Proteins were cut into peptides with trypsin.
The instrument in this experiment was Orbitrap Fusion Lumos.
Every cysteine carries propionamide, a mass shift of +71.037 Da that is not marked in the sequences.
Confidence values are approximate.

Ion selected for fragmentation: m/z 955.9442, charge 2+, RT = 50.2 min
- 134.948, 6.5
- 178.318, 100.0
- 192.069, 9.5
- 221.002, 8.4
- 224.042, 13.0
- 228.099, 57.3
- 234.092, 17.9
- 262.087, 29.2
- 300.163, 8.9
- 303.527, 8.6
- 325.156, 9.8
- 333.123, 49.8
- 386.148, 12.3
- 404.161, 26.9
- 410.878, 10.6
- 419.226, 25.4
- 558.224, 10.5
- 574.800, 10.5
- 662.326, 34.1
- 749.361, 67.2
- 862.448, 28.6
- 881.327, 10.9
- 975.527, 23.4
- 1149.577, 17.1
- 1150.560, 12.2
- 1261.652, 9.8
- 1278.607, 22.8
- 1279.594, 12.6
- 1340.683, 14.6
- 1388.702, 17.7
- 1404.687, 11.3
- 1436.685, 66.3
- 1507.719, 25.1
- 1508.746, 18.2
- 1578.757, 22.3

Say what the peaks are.
ion	m/z
y4	419.23
y6	662.33
y7	749.36
y8	862.45
y9	975.53
y10	1149.58
y11	1278.61
y13	1436.69
y14	1507.72
y15	1578.76
b2	262.09
b3	333.12
b4	404.16
b4-H2O	386.15
a2	234.09

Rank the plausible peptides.
SCAAAGTECLISGWGNTK
Conf.: 99%

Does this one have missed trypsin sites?
Count: 0.

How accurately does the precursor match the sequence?
Taking 955.9404 as the calculated m/z, the error equals +4.0 ppm.

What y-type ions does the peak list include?
y4, y6, y7, y8, y9, y10, y11, y13, y14 and y15.